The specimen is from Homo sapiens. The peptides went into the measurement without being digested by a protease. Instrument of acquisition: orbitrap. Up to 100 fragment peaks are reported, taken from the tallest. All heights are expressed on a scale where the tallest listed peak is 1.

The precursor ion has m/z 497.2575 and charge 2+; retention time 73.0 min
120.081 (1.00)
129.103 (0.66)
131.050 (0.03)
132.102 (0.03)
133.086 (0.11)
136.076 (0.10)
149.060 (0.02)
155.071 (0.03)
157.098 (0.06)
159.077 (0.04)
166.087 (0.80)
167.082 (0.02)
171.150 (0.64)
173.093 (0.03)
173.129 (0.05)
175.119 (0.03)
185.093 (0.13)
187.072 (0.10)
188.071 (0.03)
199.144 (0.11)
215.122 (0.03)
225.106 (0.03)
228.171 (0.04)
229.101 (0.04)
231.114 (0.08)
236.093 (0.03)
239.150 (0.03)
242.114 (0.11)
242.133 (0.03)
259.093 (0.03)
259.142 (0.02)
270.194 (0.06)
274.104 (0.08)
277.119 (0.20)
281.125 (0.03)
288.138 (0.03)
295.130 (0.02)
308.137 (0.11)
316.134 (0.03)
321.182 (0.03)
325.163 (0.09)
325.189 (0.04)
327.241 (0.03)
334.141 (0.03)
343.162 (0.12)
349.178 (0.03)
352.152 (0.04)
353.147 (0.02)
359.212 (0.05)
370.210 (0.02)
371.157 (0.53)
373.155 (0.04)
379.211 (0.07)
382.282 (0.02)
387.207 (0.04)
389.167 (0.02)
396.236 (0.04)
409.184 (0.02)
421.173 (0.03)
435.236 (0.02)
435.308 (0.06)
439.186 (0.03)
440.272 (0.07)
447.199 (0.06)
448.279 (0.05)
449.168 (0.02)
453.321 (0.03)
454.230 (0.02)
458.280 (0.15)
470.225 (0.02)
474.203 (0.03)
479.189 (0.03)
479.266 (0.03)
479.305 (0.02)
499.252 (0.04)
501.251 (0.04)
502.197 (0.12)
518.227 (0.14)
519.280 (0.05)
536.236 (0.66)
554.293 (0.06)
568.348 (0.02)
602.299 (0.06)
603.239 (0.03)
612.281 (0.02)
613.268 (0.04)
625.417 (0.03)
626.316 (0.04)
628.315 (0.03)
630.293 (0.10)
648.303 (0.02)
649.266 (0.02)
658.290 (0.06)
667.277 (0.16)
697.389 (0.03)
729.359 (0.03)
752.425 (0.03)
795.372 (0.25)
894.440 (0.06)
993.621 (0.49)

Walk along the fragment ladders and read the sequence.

Precursor: m/z 497.2575; charge: 2+; neutral mass: 992.500 Da.

y ladder, read from the C-terminal end, beginning with water plus a proton (19.018):
y1 166.087: +147.069 = F
y2 295.130: +129.043 = E
y3 352.152: +57.022 = G
y4 439.186: +87.034 = S
y5 536.236: +97.050 = P
y6 667.277: +131.041 = M
y7 795.372: +128.095 = K
y8 894.440: +99.068 = V
What remains between the final y ion and the whole peptide (MH+)? 99.07 = V

The b series goes from the N-terminus, and its starting value is a proton (1.007):
b2 199.144: +198.137 = a gap consistent with V + V
b3 327.241: +128.097 = K
b4 458.280: +131.039 = M

It matches VVKMPSGEF, which is 992.500 Da by calculation.

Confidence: high, 99%
Fragment annotation: 120.081 = immonium F, 166.087 = y1, 536.236 = y5, 171.150 = a2, 371.157 = internal PSGE, 795.372 = y7, 277.119 = y2-H2O, 667.277 = y6, 458.280 = b4, 518.227 = y5-H2O, 185.093 = internal PS, 199.144 = b2, 242.114 = internal PSG, 187.072 = internal GE, 274.104 = internal SGE, 440.272 = b4-H2O, 894.440 = y8, 157.098 = internal PS-CO, 359.212 = internal VKM, 373.155 = internal MPSG, 228.171 = internal VK, 159.077 = internal GE-CO, 352.152 = y3, 229.101 = internal MP, 327.241 = b3, 334.141 = y3-H2O, 421.173 = y4-H2O, 316.134 = internal MPS, 439.186 = y4, 167.082 = internal PS-H2O, 295.130 = y2, 649.266 = y6-H2O